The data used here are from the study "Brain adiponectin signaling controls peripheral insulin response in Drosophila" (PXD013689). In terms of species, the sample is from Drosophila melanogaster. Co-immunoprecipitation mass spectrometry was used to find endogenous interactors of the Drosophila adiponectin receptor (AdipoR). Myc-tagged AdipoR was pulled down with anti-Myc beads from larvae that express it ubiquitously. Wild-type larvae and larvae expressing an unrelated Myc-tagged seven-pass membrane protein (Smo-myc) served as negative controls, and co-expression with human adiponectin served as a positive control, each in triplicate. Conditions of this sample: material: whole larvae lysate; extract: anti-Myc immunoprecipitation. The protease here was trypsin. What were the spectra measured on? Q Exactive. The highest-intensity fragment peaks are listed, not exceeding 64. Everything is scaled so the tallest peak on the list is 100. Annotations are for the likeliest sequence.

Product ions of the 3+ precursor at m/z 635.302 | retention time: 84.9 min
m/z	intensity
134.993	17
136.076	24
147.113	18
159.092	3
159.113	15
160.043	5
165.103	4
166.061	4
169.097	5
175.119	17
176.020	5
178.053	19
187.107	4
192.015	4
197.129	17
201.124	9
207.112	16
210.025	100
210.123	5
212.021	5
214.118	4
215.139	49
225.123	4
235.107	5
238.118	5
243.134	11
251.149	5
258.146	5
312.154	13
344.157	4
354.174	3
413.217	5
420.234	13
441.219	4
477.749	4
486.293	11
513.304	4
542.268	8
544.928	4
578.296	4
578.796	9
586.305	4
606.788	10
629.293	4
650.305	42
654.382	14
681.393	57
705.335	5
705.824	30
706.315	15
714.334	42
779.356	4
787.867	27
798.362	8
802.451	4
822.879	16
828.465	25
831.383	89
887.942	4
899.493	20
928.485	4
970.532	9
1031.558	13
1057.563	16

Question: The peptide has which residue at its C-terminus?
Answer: It is arginine (R).

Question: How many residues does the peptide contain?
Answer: The peptide is 15 residues long.

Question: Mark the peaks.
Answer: 175.119 -> y1, 201.124 -> int LS, 207.112 -> int SF-CO, 215.139 -> a2, 225.123 -> b2-H2O, 235.107 -> int SF, 243.134 -> b2, 312.154 -> b3-H2O, 420.234 -> y6++, 441.219 -> y3, 477.749 -> y7++, 542.268 -> y8++, 606.788 -> y9++, 629.293 -> parent-H2O+++, 650.305 -> y10++, 705.335 -> y11-H2O++, 705.824 -> y11-NH3++, 714.334 -> y11++, 779.356 -> y12-NH3++, 787.867 -> y12++, 822.879 -> y13-NH3++, 831.383 -> y13++

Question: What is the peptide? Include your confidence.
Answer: ELSFQSEEDRKNHER, probability 99%

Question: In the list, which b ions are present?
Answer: b2.

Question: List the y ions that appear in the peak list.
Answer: y1, y3, y6, y7, y8, y9, y10, y11, y12 and y13.